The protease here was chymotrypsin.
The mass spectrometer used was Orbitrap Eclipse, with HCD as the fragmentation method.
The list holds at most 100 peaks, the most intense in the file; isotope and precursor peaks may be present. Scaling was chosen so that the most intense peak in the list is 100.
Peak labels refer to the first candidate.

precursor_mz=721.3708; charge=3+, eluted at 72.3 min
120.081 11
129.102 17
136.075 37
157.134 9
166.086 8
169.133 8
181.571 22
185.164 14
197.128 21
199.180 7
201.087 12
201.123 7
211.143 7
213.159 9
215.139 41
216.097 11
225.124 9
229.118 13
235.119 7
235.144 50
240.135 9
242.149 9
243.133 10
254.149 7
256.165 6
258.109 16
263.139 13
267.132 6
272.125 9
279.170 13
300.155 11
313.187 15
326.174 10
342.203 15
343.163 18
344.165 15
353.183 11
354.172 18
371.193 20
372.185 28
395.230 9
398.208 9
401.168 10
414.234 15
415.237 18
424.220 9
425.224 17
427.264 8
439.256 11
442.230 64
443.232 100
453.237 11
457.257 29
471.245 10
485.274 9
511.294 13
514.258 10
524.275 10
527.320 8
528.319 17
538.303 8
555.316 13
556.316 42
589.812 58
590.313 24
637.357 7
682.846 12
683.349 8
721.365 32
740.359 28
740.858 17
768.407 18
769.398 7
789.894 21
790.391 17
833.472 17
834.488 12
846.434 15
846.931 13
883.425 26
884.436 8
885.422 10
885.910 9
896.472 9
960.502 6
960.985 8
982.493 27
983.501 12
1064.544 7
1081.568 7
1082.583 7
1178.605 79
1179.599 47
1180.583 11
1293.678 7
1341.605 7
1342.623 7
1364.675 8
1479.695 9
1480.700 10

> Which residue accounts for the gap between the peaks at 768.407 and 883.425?
Here the gap is 115.018, a match for aspartate (D) with its residue mass of 115.027.

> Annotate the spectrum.
768.407 = y6 | 883.425 = y7 | 982.493 = y8 | 1081.568 = y9 | 1178.605 = y10 | 589.812 = y10^2+ | 1364.675 = y12 | 682.846 = y12^2+ | 1479.695 = y13 | 740.359 = y13^2+ | 789.894 = y14^2+ | 846.434 = y15^2+ | 960.502 = y17^2+ | 243.133 = b2 | 471.245 = b4 | 1064.544 = y9-NH3 | 225.124 = b2-H2O | 354.172 = b3-H2O | 453.237 = b4-H2O | 215.139 = a2 | 342.203 = internal-IEV | 401.168 = internal-VDAD | 136.075 = Imm-Y | 590.313 = y10^2+ 13C | 683.349 = y12^2+ 13C | 740.858 = y13^2+ 13C | 790.391 = y14^2+ 13C | 846.931 = y15^2+ 13C | 884.436 = y7 13C | 983.501 = y8 13C | 1179.599 = y10 13C | 1480.700 = y13 13C

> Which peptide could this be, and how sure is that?
EIEVLVDADPVVDSSQKRY
ID confidence: very strong
Alternative assignments: none

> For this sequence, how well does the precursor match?
Error +0.1 ppm vs. calculated m/z 721.3707.

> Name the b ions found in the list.
b2 and b4.

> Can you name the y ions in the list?
y6, y7, y8, y9, y10, y12, y13, y14, y15 and y17.

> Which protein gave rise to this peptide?
Cytosolic acyl coenzyme A thioester hydrolase (ACOT7, O00154), residues 305 to 323.